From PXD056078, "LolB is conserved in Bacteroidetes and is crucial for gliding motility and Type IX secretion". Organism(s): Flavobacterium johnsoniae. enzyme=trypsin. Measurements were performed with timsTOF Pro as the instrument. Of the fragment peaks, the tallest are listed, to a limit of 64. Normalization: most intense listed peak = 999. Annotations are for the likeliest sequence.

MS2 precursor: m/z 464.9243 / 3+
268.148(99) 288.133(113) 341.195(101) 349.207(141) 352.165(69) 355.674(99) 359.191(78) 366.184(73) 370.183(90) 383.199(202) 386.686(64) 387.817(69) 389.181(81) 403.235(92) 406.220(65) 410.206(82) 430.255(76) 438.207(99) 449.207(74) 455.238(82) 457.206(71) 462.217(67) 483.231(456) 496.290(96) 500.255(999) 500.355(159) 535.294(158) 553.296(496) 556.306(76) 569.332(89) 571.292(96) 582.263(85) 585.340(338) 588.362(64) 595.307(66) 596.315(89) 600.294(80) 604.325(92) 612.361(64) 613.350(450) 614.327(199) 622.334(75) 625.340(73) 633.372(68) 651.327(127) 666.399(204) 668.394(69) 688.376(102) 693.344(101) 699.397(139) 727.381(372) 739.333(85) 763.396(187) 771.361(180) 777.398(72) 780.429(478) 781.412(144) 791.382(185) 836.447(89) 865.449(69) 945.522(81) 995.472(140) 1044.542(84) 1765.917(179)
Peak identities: 349.207 [y3], 553.296 [y5], 780.429 [y7], 500.255 [b4], 727.381 [b6], 268.148 [y5-H2O^2], 763.396 [y7-NH3], 483.231 [b4-NH3], 596.315 [b5-NH3]
Match: QRTNINLGFTTK [probable, 90%]
Molecular formula: C60H101N19O19
Theoretical neutral mass: 1391.7521 Da
Mass error: -0.7 ppm
Intensity explained: 35%
Bonds covered: 5 of 11
Neutral mass: 1391.751 Da